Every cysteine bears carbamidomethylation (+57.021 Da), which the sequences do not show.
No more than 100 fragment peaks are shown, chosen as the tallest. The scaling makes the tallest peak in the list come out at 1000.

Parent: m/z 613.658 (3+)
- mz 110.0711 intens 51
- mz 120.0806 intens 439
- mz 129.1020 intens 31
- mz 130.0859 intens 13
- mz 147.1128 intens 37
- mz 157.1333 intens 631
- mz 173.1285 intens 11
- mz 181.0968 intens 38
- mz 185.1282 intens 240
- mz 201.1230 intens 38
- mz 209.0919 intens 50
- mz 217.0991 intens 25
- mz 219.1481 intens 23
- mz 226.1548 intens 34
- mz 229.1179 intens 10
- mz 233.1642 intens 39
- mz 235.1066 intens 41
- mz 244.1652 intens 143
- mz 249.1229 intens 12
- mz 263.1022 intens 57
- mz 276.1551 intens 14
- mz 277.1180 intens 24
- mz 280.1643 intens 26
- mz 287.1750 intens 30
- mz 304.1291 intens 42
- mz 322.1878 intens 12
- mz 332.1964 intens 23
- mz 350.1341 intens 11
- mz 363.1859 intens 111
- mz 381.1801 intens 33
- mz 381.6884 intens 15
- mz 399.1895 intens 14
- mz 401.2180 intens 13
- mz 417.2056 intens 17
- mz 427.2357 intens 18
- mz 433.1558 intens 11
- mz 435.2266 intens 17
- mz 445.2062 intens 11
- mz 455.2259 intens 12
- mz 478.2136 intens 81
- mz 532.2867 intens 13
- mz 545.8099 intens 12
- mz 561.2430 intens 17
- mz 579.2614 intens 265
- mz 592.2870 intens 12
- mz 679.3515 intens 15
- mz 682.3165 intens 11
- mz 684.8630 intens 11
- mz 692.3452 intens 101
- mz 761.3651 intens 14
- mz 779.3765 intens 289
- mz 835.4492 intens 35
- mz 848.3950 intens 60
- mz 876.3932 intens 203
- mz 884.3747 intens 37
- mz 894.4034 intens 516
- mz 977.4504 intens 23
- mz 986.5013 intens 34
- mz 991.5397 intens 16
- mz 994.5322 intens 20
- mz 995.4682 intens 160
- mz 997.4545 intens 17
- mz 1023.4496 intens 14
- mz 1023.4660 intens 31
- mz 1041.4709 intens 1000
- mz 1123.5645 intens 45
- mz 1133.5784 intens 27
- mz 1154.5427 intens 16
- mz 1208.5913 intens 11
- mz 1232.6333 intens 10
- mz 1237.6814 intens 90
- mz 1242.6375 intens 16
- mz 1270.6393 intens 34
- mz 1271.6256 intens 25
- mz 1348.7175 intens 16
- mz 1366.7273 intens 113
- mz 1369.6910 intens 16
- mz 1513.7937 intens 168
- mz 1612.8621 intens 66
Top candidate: EPVFEFVRPPPYHPK
Certainty: very high
Modified residues: none
Chemical formula: C90H127N21O21
Share of listed intensity explained: 23%
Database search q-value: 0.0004
Measured neutral mass: 1837.952 Da
Order taken from the database: E1-P2, P9-H13
Ions assigned: {"120.0806": "immonium F", "1513.7937": "y12", "244.1652": "y2", "1366.7273": "y11", "1237.6814": "y10", "1612.8621": "y13", "110.0711": "immonium H", "209.0919": "b2-H2O", "147.1128": "y1", "835.4492": "y7", "226.1548": "y2-H2O", "986.5013": "b8-H2O", "129.1020": "y1-H2O", "1348.7175": "y11-H2O", "991.5397": "y8", "130.0859": "y1-NH3", "532.2867": "internal-EFVR", "545.8099": "y9++", "592.2870": "internal-PPPYH", "455.2259": "b4-H2O"}

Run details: For digestion, trypsin was used. Acquisition was done on Orbitrap Fusion Lumos.